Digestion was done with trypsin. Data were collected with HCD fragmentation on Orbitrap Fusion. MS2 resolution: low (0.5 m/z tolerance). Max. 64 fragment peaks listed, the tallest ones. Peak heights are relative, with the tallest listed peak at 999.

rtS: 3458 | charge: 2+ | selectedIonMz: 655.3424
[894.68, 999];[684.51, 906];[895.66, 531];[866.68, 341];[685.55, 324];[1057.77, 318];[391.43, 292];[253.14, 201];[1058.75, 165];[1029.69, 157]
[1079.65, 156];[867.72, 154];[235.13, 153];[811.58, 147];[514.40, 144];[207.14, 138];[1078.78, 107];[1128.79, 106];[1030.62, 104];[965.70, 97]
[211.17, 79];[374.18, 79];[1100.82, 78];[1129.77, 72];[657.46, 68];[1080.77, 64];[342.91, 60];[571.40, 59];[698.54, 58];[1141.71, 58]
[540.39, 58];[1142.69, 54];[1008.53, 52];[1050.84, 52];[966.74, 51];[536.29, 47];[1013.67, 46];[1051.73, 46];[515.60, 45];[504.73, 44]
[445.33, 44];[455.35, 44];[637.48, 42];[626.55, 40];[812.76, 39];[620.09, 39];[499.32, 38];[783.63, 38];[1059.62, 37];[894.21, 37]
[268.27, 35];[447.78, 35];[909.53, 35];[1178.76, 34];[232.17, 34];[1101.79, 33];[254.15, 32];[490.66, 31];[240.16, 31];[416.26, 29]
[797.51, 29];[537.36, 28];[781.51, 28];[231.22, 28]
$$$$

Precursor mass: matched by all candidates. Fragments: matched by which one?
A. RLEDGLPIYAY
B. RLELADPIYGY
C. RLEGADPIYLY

The answer is RLEDGLPIYAY, option A.

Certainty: secure
Matched peaks: 235.13 [y2-H2O], 253.14 [y2], 391.43 [b7++], 416.26 [y3], 514.40 [b4], 515.60 [b4 iso1], 571.40 [b5], 626.55 [y5], 684.51 [b6], 685.55 [b6 iso1], 781.51 [b7], 866.68 [a8], 894.68 [b8], 895.66 [b8 iso1], 1029.69 [a9], 1057.77 [b9], 1058.75 [b9 iso1], 1128.79 [b10], 1129.77 [b10 iso1]